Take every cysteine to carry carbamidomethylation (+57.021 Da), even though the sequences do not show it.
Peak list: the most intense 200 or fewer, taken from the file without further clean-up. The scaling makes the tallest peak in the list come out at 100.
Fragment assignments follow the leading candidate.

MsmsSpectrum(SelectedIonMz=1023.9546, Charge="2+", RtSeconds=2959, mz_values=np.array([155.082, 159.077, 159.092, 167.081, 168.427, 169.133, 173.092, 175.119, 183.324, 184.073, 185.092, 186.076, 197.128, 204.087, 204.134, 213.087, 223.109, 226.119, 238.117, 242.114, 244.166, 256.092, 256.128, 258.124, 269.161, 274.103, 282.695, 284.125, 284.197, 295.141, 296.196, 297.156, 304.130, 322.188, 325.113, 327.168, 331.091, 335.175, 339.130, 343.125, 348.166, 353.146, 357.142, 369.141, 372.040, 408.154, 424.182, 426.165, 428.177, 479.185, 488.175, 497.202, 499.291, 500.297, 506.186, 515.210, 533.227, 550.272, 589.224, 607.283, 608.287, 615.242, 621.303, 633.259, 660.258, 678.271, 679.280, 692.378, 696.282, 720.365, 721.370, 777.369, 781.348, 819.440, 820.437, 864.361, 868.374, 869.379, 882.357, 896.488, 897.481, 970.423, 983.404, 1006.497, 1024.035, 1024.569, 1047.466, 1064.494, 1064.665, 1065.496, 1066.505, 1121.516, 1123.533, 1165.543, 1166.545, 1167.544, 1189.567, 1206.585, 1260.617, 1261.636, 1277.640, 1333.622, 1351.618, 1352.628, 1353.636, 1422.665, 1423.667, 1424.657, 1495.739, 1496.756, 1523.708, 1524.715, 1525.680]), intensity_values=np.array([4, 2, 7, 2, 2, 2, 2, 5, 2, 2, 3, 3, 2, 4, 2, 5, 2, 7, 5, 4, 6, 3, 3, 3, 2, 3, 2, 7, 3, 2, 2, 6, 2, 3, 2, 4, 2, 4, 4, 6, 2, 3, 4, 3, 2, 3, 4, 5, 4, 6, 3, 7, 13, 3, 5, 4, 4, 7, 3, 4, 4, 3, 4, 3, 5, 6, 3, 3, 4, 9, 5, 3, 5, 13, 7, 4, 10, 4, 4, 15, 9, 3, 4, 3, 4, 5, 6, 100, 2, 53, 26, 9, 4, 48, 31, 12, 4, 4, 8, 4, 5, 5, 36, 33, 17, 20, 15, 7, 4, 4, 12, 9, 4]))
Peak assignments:
y1 +R: 175.119
y2 +F: 322.188
y4 +NN: 550.272
y5 +A: 621.303
y6 +C: 781.348
y7 +S: 868.374
y9 +PV: 1064.494
y10 +T: 1165.543
y11 +W: 1351.618
y12 +A: 1422.665
y13 +T: 1523.708
b7: 696.282
b8 +W: 882.357
b9 +T: 983.404
y9-NH3: 1047.466
y11-H2O: 1333.622
b5-H2O: 506.186
b7-H2O: 678.271
b8-H2O: 864.361
a2: 223.109
int TA-H2O: 155.082
int GT: 159.077
int PV-CO: 169.133
int TA: 173.092
int PV: 197.128
int DGT-H2O: 256.092
int AW: 258.124
int DGT: 274.103
imm W: 159.092
b7-H2O isotope: 679.280
y7 isotope: 869.379
y9 isotope: 1065.496
y9 2nd isotope: 1066.505
y10 isotope: 1166.545
y10 2nd isotope: 1167.544
y11 isotope: 1352.628
y11 2nd isotope: 1353.636
y12 isotope: 1423.667
y13 isotope: 1524.715
Ranking:
#1 YSDGTTAWTPVSCANNFR | almost certain, 99%
Chemical formula: C88H127N25O30S | Theoretical neutral mass: 2045.8901 Da | Precursor error: +2.2 ppm | Share of listed intensity explained: 61% | Cleavages seen: 11 of 17 | Observed mass: 2045.895 Da | Order not shown by the fragments: Y1-T5, P10-V11

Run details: Peptides were generated by digestion with trypsin. How were the ions fragmented? By HCD.